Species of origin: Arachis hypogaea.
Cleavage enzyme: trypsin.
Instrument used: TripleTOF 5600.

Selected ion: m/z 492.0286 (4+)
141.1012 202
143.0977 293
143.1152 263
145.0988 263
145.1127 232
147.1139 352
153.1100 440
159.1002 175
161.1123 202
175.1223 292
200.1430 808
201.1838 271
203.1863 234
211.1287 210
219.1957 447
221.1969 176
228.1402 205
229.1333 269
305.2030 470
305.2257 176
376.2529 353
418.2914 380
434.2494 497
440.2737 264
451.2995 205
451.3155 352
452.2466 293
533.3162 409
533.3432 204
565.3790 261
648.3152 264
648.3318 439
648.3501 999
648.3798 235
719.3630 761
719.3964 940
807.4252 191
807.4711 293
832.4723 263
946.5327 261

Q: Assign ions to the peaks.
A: 418.2914 b1; 451.3155 y1; 533.3162 b2; 648.3501 b3; 719.3964 b4; 807.4711 y4; 832.4723 b5; 946.5327 b6

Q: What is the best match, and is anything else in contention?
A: [+304.2054]-LDDAINIVNQNK[+304.2054]
Match confidence: 0.99

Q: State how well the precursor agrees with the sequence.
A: Calc. m/z 492.0361, error -15.2 ppm.

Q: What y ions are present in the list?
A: y1 and y4.

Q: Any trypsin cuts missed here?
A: No, none.